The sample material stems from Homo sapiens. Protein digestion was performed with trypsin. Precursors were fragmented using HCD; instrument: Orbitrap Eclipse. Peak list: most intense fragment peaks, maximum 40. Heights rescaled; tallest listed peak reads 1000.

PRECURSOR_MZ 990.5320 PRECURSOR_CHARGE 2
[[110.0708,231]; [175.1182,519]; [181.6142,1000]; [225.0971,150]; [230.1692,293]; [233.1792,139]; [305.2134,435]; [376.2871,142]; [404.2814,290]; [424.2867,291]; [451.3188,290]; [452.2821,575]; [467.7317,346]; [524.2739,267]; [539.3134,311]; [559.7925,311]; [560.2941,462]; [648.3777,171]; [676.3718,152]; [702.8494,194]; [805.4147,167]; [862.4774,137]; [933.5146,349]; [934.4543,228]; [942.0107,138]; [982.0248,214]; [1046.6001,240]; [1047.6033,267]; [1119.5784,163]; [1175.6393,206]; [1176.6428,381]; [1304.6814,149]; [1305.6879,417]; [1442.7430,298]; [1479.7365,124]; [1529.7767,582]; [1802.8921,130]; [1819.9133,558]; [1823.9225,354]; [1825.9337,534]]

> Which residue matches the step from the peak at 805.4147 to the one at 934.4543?
The difference is 129.0396, which corresponds to glutamate (E), residue mass 129.0426.

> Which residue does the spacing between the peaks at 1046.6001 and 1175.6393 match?
The spacing comes out at 129.0392. That corresponds to glutamate (E), residue mass 129.0426.

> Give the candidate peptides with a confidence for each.
[+304.2071]-FSHEEIAMATVTALR
Est. probability: 99%

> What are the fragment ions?
175.1182 → y1
862.4774 → y8
933.5146 → y9
1046.6001 → y10
1175.6393 → y11
1304.6814 → y12
452.2821 → b1
539.3134 → b2
676.3718 → b3
805.4147 → b4
934.4543 → b5
559.7925 → b7²⁺
424.2867 → a1
648.3777 → a3
110.0708 → imm(H)
305.2134 → tag ion
1047.6033 → y10 13C

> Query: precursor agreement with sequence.
That is an error of +1.2 ppm, since the calculated m/z is 990.5308.

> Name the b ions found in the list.
b1, b2, b3, b4, b5 and b7.

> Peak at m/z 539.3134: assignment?
The peak at m/z 539.3134 is b2: the first 2 residues (FS), charge 1+.